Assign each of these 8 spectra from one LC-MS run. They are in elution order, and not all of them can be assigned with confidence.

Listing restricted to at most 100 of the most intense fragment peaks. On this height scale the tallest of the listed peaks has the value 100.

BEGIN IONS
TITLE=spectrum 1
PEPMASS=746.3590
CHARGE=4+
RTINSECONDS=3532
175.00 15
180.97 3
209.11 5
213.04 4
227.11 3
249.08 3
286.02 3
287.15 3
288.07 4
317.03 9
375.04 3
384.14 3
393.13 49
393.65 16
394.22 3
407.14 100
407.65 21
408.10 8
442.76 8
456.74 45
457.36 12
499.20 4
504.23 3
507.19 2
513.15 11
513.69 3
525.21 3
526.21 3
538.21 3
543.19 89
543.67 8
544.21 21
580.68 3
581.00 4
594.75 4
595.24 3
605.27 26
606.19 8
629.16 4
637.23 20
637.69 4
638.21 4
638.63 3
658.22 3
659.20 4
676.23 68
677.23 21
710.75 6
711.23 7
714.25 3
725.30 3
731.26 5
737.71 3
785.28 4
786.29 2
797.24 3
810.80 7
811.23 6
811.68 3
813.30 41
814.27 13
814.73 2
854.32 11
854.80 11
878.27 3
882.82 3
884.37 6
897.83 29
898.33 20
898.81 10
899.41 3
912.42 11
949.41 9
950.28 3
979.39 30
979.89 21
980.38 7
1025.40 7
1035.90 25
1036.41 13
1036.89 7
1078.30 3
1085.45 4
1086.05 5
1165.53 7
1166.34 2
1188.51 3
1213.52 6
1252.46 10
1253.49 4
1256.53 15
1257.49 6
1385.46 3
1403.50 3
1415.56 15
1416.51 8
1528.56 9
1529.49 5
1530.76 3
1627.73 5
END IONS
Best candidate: (cam)-FREDAHVLYSSEAFPTNFRDPEAAR
Probability correct: 50%
Also possible: FRE(cam)DAHVLYSSEAFPTNFRDPEAAR, probability 15%; FRED(cam)AHVLYSSEAFPTNFRDPEAAR, probability 10%
Observed mass: 2981.407 Da
Fragment matches, assuming the first: 175.00 -> y1 | 317.03 -> y3 | 407.14 -> b6^2 | 456.74 -> b7^2 | 513.15 -> b8^2 | 525.21 -> y5-H2O | 526.21 -> y5-NH3 | 538.21 -> y9^2 | 543.19 -> y5 | 594.75 -> b9^2 | 605.27 -> b4 | 606.19 -> b4+i | 659.20 -> b5-NH3 | 676.23 -> b5 | 677.23 -> b5+i | 710.75 -> y12^2 | 785.28 -> a6 | 810.80 -> y14^2 | 813.30 -> b6 | 854.80 -> y15^2 | 884.37 -> a7 | 897.83 -> y16^2 | 912.42 -> b7 | 979.39 -> y17^2 | 1025.40 -> b8 | 1035.90 -> y18^2 | 1188.51 -> b9 | 1256.53 -> y11-NH3

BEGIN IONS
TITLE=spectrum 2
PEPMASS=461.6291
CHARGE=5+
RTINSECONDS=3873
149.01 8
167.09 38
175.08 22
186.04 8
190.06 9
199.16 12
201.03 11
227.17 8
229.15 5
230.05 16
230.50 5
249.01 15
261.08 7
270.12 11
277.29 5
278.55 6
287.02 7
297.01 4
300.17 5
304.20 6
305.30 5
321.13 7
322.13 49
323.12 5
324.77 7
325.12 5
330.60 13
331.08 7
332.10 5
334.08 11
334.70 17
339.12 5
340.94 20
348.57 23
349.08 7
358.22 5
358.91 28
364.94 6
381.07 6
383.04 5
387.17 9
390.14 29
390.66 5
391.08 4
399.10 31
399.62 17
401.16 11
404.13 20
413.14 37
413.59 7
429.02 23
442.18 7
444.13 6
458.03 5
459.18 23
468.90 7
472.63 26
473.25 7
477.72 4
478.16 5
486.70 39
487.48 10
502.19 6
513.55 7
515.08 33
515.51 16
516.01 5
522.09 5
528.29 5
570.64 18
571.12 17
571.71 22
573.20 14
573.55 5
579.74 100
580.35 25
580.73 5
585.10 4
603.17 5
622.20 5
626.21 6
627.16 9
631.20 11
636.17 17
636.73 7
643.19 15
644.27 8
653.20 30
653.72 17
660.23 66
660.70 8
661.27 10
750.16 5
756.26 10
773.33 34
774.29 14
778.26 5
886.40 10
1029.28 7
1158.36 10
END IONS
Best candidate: FETDREH(cam)FADLLLSNHFR
Probability correct: 35%
Also possible: (cam)-FETDREHFADLLLSNHFR, probability 15%; FETDREHFAD(cam)LLLSNHFR, probability 5%; FETDRE(cam)HFADLLLSNHFR, probability 5%
Observed mass: 2303.109 Da
Fragment matches, assuming the first: 175.08 -> y1 | 230.05 -> y3^2 | 249.01 -> a2 | 322.13 -> y2 | 325.12 -> b5^2 | 330.60 -> y5^2 | 387.17 -> y6^2 | 442.18 -> y3-NH3 | 459.18 -> y3 | 486.70 -> b7^2 | 573.20 -> y4 | 631.20 -> b5-H2O | 643.19 -> y5-NH3 or y15^3 | 653.20 -> b10^2 | 660.23 -> y5 | 773.33 -> y6 | 774.29 -> y6+i | 778.26 -> b6 | 886.40 -> y7

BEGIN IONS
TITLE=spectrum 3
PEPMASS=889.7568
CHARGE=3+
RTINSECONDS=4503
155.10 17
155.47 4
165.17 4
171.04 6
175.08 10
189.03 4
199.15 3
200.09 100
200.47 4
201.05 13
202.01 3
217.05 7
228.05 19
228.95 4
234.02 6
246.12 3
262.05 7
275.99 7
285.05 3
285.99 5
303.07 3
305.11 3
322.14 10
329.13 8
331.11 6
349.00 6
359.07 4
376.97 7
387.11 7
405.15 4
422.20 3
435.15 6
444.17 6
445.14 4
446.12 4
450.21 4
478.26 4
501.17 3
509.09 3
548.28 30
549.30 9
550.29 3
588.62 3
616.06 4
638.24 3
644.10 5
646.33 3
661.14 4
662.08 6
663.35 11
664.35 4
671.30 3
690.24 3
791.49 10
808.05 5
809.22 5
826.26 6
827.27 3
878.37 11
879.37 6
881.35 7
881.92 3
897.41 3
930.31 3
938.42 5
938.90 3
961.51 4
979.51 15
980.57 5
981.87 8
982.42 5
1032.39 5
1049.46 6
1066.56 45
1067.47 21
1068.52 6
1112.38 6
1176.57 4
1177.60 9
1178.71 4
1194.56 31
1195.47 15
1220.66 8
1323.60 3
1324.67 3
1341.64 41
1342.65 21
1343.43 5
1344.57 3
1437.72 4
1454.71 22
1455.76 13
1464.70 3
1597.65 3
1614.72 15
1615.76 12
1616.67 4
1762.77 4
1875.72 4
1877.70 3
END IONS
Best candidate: (cam)-AVTDC(cam)TSNFC(cam)LFQSTSKDLLFR
Probability correct: 70%
Also possible: none found
Observed mass: 2666.249 Da
Fragment matches: 175.08 -> y1 | 200.09 -> a2 | 228.05 -> b2 | 305.11 -> y2-NH3 | 322.14 -> y2 | 329.13 -> b3 | 435.15 -> y3 | 444.17 -> b4 | 548.28 -> y4 | 549.30 -> y4+i | 646.33 -> y5-NH3 | 663.35 -> y5 | 664.35 -> y5+i | 671.30 -> y11^2 | 791.49 -> y6 | 878.37 -> y7 | 879.37 -> y7+i | 881.35 -> y14^2 | 938.42 -> y15^2 | 961.51 -> y8-H2O | 979.51 -> y8 | 980.57 -> y8+i | 981.87 -> y16^2 | 1032.39 -> y17^2 | 1049.46 -> y9-NH3 | 1066.56 -> y9 | 1067.47 -> y9+i | 1112.38 -> y18^2 | 1176.57 -> y10-H2O | 1177.60 -> y10-NH3 | 1178.71 -> y10-NH3+i | 1194.56 -> y10 | 1195.47 -> y10+i | 1220.66 -> y20^2 | 1323.60 -> y11-H2O | 1341.64 -> y11 | 1342.65 -> y11+i | 1437.72 -> y12-NH3 | 1454.71 -> y12 | 1455.76 -> y12+i | 1614.72 -> y13 | 1615.76 -> y13+i

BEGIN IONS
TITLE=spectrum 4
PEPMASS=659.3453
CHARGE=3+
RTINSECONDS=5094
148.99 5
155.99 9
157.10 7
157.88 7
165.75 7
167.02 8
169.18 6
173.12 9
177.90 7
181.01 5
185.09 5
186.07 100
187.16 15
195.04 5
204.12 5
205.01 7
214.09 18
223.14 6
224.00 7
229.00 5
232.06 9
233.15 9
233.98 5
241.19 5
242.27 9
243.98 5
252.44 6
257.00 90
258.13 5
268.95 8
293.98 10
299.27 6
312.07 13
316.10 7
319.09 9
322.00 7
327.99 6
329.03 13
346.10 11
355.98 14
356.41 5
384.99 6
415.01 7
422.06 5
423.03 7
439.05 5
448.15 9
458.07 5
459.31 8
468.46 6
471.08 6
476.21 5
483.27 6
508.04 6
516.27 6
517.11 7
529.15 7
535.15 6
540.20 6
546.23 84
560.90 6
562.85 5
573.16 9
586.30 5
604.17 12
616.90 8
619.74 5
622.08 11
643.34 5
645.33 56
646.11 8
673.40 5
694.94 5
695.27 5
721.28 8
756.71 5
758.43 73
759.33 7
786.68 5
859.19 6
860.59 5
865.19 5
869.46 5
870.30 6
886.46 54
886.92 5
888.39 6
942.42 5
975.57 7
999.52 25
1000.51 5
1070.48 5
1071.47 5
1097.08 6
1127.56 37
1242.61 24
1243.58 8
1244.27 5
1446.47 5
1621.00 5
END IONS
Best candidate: (carb)-AAAVSSGFDGAIQLVSLNGR
Probability correct: 85%
Also possible: none found
Intensity explained: 58%
Observed mass: 1975.014 Da
Fragment matches: 186.07 -> b2 | 214.09 -> y2-H2O | 229.00 -> a3 | 232.06 -> y2 | 257.00 -> b3 | 293.98 -> b7^2 | 329.03 -> y3-NH3 | 346.10 -> y3 | 355.98 -> b4 | 459.31 -> y4 | 546.23 -> y5 | 622.08 -> y12^2 | 645.33 -> y6 | 695.27 -> y13^2 | 758.43 -> y7 | 860.59 -> y17^2 | 869.46 -> y8-NH3 | 886.46 -> y8 | 999.52 -> y9 | 1000.51 -> y9+i | 1070.48 -> y10 | 1127.56 -> y11 | 1242.61 -> y12 | 1243.58 -> y12+i

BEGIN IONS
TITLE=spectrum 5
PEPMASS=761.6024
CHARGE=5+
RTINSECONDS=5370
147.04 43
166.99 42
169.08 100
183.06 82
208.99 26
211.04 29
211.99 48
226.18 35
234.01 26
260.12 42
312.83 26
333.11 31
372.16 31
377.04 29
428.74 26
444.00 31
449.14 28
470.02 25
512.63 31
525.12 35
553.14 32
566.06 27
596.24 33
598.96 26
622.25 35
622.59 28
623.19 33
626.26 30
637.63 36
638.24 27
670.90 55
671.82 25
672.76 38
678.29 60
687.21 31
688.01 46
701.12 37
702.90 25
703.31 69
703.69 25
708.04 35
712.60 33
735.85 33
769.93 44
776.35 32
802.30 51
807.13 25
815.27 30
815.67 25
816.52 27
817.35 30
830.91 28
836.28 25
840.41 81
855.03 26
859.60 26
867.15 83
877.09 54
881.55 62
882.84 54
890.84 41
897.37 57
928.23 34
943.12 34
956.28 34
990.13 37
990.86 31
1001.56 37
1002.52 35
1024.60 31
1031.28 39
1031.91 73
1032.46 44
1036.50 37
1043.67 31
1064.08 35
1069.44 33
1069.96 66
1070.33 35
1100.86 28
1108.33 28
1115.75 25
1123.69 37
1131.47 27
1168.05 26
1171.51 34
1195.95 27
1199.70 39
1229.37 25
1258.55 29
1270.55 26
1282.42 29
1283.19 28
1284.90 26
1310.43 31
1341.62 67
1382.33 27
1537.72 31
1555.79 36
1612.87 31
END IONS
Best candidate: not identified
Observed mass: 3802.976 Da

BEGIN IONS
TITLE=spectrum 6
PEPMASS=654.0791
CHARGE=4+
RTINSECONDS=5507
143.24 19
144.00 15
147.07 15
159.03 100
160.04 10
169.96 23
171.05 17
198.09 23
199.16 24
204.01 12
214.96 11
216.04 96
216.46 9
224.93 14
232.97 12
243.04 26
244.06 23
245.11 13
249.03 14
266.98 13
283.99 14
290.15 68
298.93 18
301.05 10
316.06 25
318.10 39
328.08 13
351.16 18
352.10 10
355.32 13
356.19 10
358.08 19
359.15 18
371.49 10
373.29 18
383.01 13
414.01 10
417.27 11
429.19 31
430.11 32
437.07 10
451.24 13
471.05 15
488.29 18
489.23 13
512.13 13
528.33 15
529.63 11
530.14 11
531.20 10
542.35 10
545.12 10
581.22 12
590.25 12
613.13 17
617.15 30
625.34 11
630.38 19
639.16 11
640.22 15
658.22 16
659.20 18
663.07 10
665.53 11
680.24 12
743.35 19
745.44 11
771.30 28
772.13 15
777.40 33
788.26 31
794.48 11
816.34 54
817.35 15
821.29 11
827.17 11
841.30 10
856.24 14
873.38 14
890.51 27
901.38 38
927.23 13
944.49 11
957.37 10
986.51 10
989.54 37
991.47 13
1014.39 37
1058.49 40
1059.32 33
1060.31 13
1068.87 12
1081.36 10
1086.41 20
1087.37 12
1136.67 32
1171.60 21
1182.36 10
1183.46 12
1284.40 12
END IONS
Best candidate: (cam)-SVDGKEDLIWELLNQAQEHFGK
Probability correct: 70%
Also possible: none found
Observed mass: 2612.287 Da
Fragment matches: 147.07 -> y1 | 159.03 -> imm(W) | 204.01 -> y2 | 216.04 -> a2 | 351.16 -> y3 | 373.29 -> y6^2 | 429.19 -> y11^3 | 451.24 -> b8^2 | 488.29 -> y4 | 617.15 -> y5 | 665.53 -> b11^2 | 745.44 -> y6 | 771.30 -> b7-NH3 | 772.13 -> b7-NH3+i | 788.26 -> b7 | 816.34 -> y7 | 817.35 -> y7+i | 873.38 -> a8 | 890.51 -> b15-H2O^2 | 901.38 -> b8 | 944.49 -> y8 | 1014.39 -> b9 | 1058.49 -> y9 | 1059.32 -> y9+i | 1171.60 -> y10 | 1183.46 -> b10-NH3

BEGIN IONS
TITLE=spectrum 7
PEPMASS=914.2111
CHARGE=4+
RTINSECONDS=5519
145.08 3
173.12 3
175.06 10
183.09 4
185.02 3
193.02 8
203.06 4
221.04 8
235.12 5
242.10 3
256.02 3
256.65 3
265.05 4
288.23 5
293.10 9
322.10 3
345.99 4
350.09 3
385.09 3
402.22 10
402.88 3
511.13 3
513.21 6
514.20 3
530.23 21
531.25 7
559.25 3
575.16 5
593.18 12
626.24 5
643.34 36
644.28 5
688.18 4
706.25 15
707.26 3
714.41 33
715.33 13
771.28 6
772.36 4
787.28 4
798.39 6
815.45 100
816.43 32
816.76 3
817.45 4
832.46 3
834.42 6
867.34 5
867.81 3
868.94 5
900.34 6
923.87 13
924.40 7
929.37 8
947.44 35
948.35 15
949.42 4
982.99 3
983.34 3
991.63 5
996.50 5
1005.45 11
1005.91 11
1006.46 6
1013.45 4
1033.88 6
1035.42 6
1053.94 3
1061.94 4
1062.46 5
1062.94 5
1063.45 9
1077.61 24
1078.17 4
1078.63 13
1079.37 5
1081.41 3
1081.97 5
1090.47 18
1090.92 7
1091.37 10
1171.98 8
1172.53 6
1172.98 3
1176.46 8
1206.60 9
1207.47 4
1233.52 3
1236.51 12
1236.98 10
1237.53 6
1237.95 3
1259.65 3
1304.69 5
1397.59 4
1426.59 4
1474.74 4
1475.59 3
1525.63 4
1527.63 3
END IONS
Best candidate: DSADGFLKIPSKM(cam)DFELYLGYEYVTALQNLR
Probability correct: 40%
Also possible: DSADGFLKIPSKMDFE(cam)LYLGYEYVTALQNLR, probability 10%; DSADGFLKIPSKMD(cam)FELYLGYEYVTALQNLR, probability 10%
Observed mass: 3652.815 Da
Fragment matches, assuming the first: 175.06 -> y1 | 185.02 -> b2-H2O | 203.06 -> b2 | 256.02 -> b3-H2O | 288.23 -> y2 | 402.22 -> y3 | 513.21 -> y4-NH3 | 530.23 -> y4 | 531.25 -> y4+i | 575.16 -> b6-H2O | 593.18 -> b6 | 643.34 -> y5 | 644.28 -> y5+i | 706.25 -> b7 | 707.26 -> b7+i | 714.41 -> y6 | 715.33 -> y6+i | 798.39 -> y7-NH3 | 815.45 -> y7 | 816.43 -> y7+i | 834.42 -> b8 | 929.37 -> b9-H2O | 947.44 -> b9 | 948.35 -> b9+i | 1077.61 -> y9 | 1206.60 -> y10 | 1207.47 -> y10+i | 1259.65 -> b12 | 1474.74 -> y24^2

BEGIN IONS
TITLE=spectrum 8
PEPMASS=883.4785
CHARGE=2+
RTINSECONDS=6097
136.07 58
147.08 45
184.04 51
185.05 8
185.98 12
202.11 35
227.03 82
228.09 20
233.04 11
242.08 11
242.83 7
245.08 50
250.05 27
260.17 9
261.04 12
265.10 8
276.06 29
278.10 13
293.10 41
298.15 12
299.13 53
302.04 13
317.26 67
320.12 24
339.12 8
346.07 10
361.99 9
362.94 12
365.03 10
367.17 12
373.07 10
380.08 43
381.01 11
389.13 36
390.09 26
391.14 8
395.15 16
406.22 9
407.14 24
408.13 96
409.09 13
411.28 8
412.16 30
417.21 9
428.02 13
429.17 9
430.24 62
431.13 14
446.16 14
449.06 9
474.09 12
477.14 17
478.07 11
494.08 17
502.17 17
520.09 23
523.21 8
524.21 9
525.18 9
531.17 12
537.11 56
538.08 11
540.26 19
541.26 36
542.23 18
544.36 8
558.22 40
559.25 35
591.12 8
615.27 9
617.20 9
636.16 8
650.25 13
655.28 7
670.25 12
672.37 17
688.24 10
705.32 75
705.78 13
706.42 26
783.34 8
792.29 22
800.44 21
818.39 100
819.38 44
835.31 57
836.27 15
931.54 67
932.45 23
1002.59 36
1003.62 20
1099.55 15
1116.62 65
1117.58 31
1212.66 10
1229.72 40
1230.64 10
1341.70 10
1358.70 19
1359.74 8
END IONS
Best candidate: (carb)-SNYELNAILFQLGIK
Probability correct: 85%
Also possible: none found
Intensity explained: 61%
Observed mass: 1764.942 Da
Fragment matches: 136.07 -> imm(Y) | 147.08 -> y1 | 227.03 -> b2-H2O | 242.08 -> y2-H2O | 245.08 -> b2 | 260.17 -> y2 | 299.13 -> y3-H2O | 317.26 -> y3 | 380.08 -> a3 | 408.13 -> b3 | 409.09 -> b3+i | 412.16 -> y4-H2O | 430.24 -> y4 | 431.13 -> y4+i | 520.09 -> b4-NH3 | 537.11 -> b4 | 538.08 -> b4+i | 540.26 -> y5-H2O | 541.26 -> y5-NH3 | 558.22 -> y5 | 650.25 -> b5 | 705.32 -> y6 | 818.39 -> y7 | 819.38 -> y7+i | 835.31 -> b7 | 836.27 -> b7+i | 931.54 -> y8 | 932.45 -> y8+i | 1002.59 -> y9 | 1003.62 -> y9+i | 1099.55 -> y10-NH3 | 1116.62 -> y10 | 1117.58 -> y10+i | 1212.66 -> y11-NH3 | 1229.72 -> y11 | 1230.64 -> y11+i | 1341.70 -> y12-NH3 | 1358.70 -> y12 | 1359.74 -> y12+i

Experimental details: Proteolytic enzyme: trypsin. Precursor fragmentation: HCD. Fragment tolerance: 0.5 m/z.